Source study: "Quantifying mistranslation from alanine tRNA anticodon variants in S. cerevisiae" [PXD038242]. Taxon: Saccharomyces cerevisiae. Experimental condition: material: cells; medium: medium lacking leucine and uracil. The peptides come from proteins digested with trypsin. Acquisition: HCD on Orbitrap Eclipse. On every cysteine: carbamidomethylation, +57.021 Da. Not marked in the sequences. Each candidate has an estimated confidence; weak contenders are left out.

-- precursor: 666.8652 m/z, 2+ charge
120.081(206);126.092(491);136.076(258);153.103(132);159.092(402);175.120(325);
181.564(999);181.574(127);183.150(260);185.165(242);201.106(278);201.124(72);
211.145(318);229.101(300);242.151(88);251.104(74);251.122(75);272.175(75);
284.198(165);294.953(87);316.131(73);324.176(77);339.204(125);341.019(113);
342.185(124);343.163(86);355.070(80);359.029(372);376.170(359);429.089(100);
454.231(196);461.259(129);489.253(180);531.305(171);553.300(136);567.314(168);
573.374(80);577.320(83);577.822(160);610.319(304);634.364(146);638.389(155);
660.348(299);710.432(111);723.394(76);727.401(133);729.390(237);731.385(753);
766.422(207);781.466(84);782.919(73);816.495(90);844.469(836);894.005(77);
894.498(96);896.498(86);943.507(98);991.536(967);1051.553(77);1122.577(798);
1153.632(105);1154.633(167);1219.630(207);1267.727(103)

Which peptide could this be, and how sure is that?
LPMFLAEK(ac)WR (99%)

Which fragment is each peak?
y7 at 991.536, y6 at 844.469, y8 at 1122.577, y5 at 731.385, imm(K(ac)-NH3) at 126.092, imm(W) at 159.092, internal PMF at 376.170, y1 at 175.120, b2 at 211.145, y9++ at 610.319, internal PM at 229.101, y4 at 660.348, internal PM-CO at 201.106, a2 at 183.150, y9 at 1219.630, imm(F) at 120.081, b4 at 489.253, y3 at 531.305, a4 at 461.259, b3 at 342.185, b3-H2O at 324.176

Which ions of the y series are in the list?
y1, y3, y4, y5, y6, y7, y8 and y9.

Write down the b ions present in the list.
b2, b3 and b4.